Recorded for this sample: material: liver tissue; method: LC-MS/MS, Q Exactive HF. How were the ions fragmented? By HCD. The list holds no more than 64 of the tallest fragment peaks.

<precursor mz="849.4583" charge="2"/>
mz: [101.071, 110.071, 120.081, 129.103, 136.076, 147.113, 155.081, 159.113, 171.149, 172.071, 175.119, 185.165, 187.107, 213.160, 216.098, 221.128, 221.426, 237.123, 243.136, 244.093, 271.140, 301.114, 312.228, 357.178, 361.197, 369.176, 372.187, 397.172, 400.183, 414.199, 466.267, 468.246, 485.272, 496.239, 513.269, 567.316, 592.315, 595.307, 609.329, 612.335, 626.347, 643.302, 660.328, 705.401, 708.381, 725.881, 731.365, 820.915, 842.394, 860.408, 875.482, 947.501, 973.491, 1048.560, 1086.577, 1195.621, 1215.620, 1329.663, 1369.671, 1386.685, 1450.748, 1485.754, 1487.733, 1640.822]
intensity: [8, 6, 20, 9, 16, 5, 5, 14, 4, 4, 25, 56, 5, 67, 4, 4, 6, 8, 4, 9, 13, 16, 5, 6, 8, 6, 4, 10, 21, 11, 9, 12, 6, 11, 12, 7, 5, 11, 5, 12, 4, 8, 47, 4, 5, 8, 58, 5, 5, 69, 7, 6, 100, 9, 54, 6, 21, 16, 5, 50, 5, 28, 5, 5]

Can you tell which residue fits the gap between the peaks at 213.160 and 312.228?
With a residue mass of 99.068, valine (V) matches the gap of 99.068.

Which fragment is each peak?
175.119 is y1 | 361.197 is y2 | 660.328 is y5 | 731.365 is y6 | 860.408 is y7 | 973.491 is y8 | 1086.577 is y9 | 1215.620 is y10 | 1329.663 is y11 | 1386.685 is y12 | 1485.754 is y13 | 213.160 is b2 | 312.228 is b3 | 612.335 is b6 | 643.302 is y5-NH3 | 842.394 is y7-H2O | 466.267 is b5-NH3 | 595.307 is b6-NH3 | 185.165 is a2 | 172.071 is internal GN | 216.098 is internal NE-CO | 243.136 is internal EI | 244.093 is internal NE | 271.140 is internal VGN | 301.114 is internal GNE | 357.178 is internal NEI | 400.183 is internal VGNE | 414.199 is internal GNEI

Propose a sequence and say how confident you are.
IVVGNEIIEAPMAWR, probability 0.99